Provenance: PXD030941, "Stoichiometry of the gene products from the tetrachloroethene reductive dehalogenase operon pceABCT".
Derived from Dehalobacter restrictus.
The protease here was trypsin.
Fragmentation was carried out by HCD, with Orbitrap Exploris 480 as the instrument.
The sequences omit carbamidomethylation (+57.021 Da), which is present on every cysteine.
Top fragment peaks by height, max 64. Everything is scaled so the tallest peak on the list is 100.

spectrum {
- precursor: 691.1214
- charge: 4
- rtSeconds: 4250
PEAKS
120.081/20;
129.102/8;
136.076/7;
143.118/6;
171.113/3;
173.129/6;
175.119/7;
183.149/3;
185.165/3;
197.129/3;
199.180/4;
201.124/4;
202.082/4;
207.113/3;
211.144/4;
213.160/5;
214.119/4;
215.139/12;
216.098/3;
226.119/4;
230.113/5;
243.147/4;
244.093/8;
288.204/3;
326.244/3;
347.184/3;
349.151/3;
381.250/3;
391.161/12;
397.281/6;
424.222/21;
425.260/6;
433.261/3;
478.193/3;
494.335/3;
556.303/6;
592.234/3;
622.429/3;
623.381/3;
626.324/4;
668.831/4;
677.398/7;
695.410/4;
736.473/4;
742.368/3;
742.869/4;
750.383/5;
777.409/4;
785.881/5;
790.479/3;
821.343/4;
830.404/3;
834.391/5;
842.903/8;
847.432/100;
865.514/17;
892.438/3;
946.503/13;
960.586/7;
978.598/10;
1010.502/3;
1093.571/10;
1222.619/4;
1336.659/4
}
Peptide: EINKPLIGIVNSFNEFVPGHMHLR
Probability: 99%
PTMs: none
Calculated mass: 2760.4534 Da
Precursor mass error: +1.1 ppm
Explained intensity: 84%
Bond coverage: 17 of 23
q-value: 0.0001
Taxon: Dehalobacter restrictus
Precursor neutral mass: 2760.456 Da
Explained peaks: 175.119 (y1); 288.204 (y2); 425.260 (y3); 556.303 (y4); 347.184 (y5^2); 750.383 (y6); 847.432 (y7); 424.222 (y7^2); 946.503 (y8); 1093.571 (y9); 1222.619 (y10); 1336.659 (y11); 668.831 (y11^2); 742.368 (y12^2); 785.881 (y13^2); 842.903 (y14^2); 892.438 (y15^2); 695.410 (b6); 865.514 (b8); 433.261 (b8^2); 978.598 (b9); 830.404 (y7-NH3); 834.391 (y14-NH3^2); 677.398 (b6-H2O); 790.479 (b7-H2O); 960.586 (b9-H2O); 215.139 (a2); 143.118 (int IG-CO); 171.113 (int IG); 183.149 (int PL-CO); 185.165 (int IV-CO); 197.129 (int VP); 202.082 (int NS); 211.144 (int PL); 213.160 (int IV); 214.119 (int VN); 216.098 (int NE-CO); 243.147 (int NK); 244.093 (int NE); 349.151 (int NSF); 381.250 (int PLIG); 391.161 (int FNE); 397.281 (int LIGI); 478.193 (int SFNE); 494.335 (int PLIGI); 120.081 (imm. F); 742.869 (y12^2+i)